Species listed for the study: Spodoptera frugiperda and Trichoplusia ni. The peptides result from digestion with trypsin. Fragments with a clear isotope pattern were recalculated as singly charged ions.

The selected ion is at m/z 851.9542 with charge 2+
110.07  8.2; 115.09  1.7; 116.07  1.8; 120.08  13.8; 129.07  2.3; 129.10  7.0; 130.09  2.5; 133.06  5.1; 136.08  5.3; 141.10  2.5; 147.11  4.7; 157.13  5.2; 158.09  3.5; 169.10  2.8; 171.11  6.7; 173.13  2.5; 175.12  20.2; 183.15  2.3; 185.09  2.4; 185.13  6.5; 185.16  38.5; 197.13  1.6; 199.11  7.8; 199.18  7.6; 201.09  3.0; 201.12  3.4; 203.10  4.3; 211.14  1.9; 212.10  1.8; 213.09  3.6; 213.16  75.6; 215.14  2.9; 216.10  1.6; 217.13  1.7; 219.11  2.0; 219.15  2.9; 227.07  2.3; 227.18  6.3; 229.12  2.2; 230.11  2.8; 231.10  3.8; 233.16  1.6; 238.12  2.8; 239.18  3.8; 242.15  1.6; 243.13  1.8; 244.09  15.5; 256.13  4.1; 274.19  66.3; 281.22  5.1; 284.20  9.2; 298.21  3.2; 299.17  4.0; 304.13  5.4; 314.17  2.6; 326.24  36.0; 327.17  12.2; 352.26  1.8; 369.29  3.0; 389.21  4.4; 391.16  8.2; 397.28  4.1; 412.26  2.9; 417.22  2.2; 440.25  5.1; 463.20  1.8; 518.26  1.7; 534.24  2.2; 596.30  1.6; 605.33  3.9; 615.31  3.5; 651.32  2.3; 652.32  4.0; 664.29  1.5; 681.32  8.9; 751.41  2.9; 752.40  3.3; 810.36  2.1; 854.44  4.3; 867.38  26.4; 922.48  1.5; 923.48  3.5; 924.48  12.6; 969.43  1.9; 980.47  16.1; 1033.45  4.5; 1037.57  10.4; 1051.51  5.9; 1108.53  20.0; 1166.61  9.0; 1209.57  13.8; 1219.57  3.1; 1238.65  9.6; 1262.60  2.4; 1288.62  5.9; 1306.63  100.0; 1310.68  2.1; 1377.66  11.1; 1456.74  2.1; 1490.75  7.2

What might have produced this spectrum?
- LVLAPTGALGEYEDVR	99%

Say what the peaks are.
129.07,internal GA
136.08,imm(Y)
141.10,internal AP-CO
157.13,internal LA-CO
158.09,y1-NH3
169.10,internal AP
171.11,internal LG
175.12,y1
185.13,internal LA
185.16,a2
199.11,internal PT
212.10,internal TGA-H2O
213.16,b2
230.11,internal TGA
238.12,internal PTG-H2O
242.15,internal GAL
256.13,internal PTG
274.19,y2
284.20,internal VLA
299.17,internal GALG
326.24,b3
327.17,internal APTG
369.29,a4
389.21,y3
397.28,b4
440.25,internal PTGAL
518.26,y4
664.29,y5-NH3
681.32,y5
810.36,y6
867.38,y7
980.47,y8
1051.51,y9
1108.53,y10
1209.57,y11
1288.62,y12-H2O
1306.63,y12
1377.66,y13
1490.75,y14

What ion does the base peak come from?
The peak at m/z 1306.63 belongs to y12, i.e. the last 12 residues (PTGALGEYEDVR), charge 1+.